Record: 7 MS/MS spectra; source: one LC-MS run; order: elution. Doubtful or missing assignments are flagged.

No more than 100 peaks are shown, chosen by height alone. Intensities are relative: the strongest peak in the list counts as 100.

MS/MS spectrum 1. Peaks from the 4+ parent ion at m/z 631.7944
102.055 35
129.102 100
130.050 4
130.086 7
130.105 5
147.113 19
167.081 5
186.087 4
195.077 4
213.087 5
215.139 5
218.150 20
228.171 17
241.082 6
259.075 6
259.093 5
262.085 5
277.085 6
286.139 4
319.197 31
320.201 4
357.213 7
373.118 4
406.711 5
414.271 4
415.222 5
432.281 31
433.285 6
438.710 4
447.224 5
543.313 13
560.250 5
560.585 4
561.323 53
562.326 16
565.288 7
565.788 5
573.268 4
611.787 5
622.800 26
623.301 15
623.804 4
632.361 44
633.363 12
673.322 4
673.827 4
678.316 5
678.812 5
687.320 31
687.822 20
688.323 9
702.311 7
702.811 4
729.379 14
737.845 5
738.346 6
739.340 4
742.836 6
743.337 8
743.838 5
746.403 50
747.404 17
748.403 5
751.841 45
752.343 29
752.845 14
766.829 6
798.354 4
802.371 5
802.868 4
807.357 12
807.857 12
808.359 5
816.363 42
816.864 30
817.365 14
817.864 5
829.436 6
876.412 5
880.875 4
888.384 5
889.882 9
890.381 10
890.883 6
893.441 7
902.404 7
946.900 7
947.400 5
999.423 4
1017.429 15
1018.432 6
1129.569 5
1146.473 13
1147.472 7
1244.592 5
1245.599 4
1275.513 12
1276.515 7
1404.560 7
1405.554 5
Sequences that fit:
* VKEMNERLEDEEEM(+15.99)NAELTAK (very high)
PTMs: oxidation on M14 | Elemental formula: C102H170N28O42S2
Annotated peaks:
102.055  imm(E)
129.102  y1-H2O
130.086  y1-NH3
130.105  y1-H2O iso1
147.113  y1
186.087  NA internal
215.139  LT internal
218.150  y2
228.171  b2
241.082  EE-H2O internal
259.075  EM(+15.99)-H2O internal
259.093  EE internal
262.085  M(+15.99)N internal
277.085  EM(+15.99) internal
319.197  y3
320.201  y3 iso1
357.213  b3
414.271  y4-H2O
415.222  y8-CH4SO^2
432.281  y4
433.285  y4 iso1
438.710  y8-NH3^2
447.224  y8^2
543.313  y5-H2O
561.323  y5
562.326  y5 iso1
565.288  b9^2
565.788  b9^2 iso1
622.800  b10^2
623.301  b10^2 iso1
623.804  b10^2 iso2
678.316  b11-H2O^2
678.812  b11-H2O^2 iso1
687.320  b11^2
687.822  b11^2 iso1
688.323  b11^2 iso2
729.379  y7-NH3
742.836  b12-H2O^2
743.337  b12-NH3^2
743.838  b12-NH3^2 iso1
746.403  y7
747.404  y7 iso1
748.403  y7 iso2
751.841  b12^2
752.343  b12^2 iso1
752.845  b12^2 iso2
807.357  b13-H2O^2
807.857  b13-H2O^2 iso1
808.359  b13-H2O^2 iso2
816.363  b13^2
816.864  b13^2 iso1
817.365  b13^2 iso2
817.864  b13^2 iso3
829.436  y8-CH4SO
876.412  y8-NH3
880.875  b14-H2O^2
889.882  b14^2
890.381  b14^2 iso1
890.883  b14^2 iso2
893.441  y8
946.900  b15^2
947.400  b15^2 iso1
1129.569  b9
1244.592  b10
1245.599  b10 iso1

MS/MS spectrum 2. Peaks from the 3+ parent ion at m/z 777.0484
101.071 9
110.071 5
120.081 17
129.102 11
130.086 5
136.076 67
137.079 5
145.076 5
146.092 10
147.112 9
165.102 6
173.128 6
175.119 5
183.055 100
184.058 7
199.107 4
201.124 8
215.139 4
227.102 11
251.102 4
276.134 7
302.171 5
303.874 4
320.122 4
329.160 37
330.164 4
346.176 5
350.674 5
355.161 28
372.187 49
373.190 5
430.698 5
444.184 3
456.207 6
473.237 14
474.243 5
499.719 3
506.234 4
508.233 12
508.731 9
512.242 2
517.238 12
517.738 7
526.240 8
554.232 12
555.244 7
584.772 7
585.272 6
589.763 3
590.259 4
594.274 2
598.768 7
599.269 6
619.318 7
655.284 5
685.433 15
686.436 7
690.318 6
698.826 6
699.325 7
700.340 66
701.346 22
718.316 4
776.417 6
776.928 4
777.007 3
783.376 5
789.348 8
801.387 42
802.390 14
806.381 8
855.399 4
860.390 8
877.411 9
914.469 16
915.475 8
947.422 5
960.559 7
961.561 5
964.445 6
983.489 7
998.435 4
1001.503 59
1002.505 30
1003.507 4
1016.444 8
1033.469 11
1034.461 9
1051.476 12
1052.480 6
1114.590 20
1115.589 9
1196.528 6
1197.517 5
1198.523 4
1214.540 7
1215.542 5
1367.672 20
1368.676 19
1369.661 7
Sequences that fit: not identified

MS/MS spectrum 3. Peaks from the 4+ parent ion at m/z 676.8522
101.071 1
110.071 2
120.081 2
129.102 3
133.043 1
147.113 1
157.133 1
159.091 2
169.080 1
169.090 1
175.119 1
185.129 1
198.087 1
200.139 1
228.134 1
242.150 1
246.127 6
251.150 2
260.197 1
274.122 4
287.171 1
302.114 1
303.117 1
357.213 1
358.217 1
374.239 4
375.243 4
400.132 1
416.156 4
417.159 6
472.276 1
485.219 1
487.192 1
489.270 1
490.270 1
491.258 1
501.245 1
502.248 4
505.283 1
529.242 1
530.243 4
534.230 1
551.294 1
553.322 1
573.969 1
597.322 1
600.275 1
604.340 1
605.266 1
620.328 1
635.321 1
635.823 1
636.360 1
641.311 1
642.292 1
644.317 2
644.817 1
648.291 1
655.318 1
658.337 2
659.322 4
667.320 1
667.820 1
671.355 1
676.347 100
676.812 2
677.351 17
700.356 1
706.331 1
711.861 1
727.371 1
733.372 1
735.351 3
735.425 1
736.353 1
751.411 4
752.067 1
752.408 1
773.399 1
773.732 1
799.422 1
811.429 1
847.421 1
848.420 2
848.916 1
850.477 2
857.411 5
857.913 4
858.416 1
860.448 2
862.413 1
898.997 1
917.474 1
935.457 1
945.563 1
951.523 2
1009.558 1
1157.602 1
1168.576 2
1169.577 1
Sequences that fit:
* C(+57.02)IIPNERKAPGVMDNPLVM(+15.99)HQLR (high)
PTMs: carbamidomethylation on C1 and oxidation on M19 | Elemental formula: C115H194N36O33S3
Annotated peaks:
101.071  imm(Q)
110.071  imm(H)
133.043  a1
175.119  y1
246.127  a2
274.122  b2
505.283  y8^2
553.322  y4
636.360  y5-CH4SO
700.356  y5
735.425  y6-CH4SO
773.399  y20^3
773.732  y20^3 iso1
799.422  y6
847.421  y15^2
848.420  b15^2
848.916  b15^2 iso1
945.563  y8-CH4SO
1009.558  y8

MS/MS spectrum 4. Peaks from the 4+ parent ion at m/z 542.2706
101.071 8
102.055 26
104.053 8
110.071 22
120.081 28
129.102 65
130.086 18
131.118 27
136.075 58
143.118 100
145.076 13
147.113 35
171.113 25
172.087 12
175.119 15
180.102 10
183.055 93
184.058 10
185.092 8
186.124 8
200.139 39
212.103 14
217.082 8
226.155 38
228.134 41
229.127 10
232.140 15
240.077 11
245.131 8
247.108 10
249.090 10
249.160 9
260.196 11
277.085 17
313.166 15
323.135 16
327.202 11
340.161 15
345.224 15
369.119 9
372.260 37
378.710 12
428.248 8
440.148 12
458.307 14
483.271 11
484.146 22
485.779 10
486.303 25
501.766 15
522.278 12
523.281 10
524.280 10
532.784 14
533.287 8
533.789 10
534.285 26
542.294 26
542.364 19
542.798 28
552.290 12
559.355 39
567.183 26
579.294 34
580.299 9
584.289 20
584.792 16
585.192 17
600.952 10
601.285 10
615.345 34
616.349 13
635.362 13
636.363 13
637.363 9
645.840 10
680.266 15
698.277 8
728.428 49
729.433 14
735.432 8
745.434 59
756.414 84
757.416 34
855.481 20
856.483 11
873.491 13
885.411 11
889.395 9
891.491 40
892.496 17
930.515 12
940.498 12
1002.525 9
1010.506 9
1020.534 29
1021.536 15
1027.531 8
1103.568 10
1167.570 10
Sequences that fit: unidentified

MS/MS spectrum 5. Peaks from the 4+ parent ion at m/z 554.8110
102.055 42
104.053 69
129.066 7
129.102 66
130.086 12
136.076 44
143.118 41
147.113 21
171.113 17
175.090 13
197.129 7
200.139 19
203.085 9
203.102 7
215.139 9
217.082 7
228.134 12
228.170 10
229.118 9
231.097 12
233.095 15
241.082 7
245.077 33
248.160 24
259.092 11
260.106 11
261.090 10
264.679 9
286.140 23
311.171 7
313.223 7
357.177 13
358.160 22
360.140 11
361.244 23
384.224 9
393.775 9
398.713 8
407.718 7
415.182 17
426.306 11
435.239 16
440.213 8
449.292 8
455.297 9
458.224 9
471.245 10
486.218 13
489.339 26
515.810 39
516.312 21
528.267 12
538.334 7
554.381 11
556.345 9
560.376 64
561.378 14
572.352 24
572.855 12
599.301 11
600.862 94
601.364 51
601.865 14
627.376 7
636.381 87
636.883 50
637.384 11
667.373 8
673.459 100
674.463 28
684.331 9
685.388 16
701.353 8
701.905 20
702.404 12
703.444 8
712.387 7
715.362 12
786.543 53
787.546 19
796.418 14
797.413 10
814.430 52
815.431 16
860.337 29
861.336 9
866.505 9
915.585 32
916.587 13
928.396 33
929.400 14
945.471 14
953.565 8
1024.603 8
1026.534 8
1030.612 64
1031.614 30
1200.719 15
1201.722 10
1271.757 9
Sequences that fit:
* VKNLTEEMAGLDEIIAKLTK (very high)
PTMs: none | Elemental formula: C97H170N24O32S
Annotated peaks:
102.055  imm(E)
104.053  imm(M)
129.066  AG internal
129.102  y1-H2O
130.086  y1-NH3
143.118  GL-CO internal
147.113  y1
171.113  GL internal
175.090  MA-CO internal
197.129  LT-H2O internal
200.139  AK internal
203.085  MA internal
203.102  TE-CO internal
215.139  LT internal
217.082  DE-CO internal
228.134  NL internal
228.170  b2
229.118  LD internal
231.097  TE internal
233.095  EM-CO internal
241.082  EE-H2O internal
245.077  DE internal
248.160  y2
259.092  EE internal
260.106  MAG internal
261.090  EM internal
286.140  GLD internal
313.223  IAK internal
357.177  AGLD internal
358.160  LDE internal
360.140  TEE internal
361.244  y3
393.775  y7^2
398.713  b7-H2O^2
407.718  b7^2
415.182  GLDE internal
426.306  IIAK internal
449.292  y8-H2O^2
455.297  b4
458.224  NLTE internal
471.245  LDEI internal
489.339  y4
515.810  y9^2
516.312  y9^2 iso1
528.267  b10-H2O^2
538.334  b5-H2O
560.376  y5
561.378  y5 iso1
572.352  y10^2
572.855  y10^2 iso1
600.862  y11^2
601.364  y11^2 iso1
601.865  y11^2 iso2
627.376  y12-H2O^2
636.381  y12^2
636.883  y12^2 iso1
637.384  y12^2 iso2
667.373  b6-H2O
673.459  y6
674.463  y6 iso1
685.388  b6
701.905  y13^2
702.404  y13^2 iso1
786.543  y7
787.546  y7 iso1
796.418  b7-H2O
814.430  b7
815.431  b7 iso1
915.585  y8
916.587  y8 iso1
945.471  b8
1030.612  y9
1031.614  y9 iso1
1200.719  y11
1201.722  y11 iso1
1271.757  y12

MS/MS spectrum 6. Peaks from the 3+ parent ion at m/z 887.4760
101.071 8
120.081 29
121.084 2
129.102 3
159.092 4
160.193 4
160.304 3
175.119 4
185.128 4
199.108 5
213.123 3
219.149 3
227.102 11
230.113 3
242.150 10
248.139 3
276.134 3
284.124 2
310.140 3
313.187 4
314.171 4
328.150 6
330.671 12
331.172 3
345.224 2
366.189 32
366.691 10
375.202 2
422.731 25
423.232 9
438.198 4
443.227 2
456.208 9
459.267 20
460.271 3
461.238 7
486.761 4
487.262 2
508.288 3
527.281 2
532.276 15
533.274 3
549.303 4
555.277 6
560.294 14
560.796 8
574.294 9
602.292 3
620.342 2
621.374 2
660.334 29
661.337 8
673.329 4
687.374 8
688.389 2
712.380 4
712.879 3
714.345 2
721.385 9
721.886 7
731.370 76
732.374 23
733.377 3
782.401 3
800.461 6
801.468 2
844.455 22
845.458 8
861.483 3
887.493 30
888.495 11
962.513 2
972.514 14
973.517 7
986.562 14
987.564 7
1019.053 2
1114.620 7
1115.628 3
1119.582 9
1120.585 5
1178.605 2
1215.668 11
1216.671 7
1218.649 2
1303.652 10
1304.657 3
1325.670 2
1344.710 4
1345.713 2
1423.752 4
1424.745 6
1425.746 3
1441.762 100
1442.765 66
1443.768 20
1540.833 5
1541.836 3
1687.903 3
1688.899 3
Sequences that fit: none found
A peptide near this m/z would explain some peaks: AKGGEEPLPEGLFWLLVTGHIPTEEQVSWLSK [z=4] - b5 443.227, y5 620.342, b8 782.401, b12 1178.605, y11 1303.652, b13 1325.670

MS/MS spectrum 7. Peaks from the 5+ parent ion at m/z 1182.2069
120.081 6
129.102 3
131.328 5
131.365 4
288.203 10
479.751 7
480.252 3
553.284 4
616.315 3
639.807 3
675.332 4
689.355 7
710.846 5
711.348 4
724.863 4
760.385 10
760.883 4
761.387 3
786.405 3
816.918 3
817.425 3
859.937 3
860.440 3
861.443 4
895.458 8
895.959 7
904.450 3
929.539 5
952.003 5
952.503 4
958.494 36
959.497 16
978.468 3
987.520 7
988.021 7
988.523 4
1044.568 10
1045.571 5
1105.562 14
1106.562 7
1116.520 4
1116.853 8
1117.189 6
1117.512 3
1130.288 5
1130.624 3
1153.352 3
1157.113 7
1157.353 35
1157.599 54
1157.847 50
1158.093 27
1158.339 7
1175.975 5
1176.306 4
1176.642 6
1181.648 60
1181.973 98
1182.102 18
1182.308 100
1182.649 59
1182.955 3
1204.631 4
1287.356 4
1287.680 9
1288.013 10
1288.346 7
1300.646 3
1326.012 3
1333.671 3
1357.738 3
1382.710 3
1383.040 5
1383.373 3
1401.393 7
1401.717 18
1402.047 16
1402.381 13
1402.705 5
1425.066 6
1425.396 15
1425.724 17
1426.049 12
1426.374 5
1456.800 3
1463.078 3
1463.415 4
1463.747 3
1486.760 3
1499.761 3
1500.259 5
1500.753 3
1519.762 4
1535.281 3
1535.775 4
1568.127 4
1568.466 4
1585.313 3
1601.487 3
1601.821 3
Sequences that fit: unassigned

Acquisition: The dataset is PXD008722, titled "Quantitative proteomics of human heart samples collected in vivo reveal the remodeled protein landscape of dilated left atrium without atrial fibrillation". This sample is of Homo sapiens origin. Sample conditions: material: right atrium biopsy; clinical group: mitral valve regurgitation; fraction: 5. Digest: trypsin. Mass spectrometer: Q Exactive. Fragmentation method: HCD.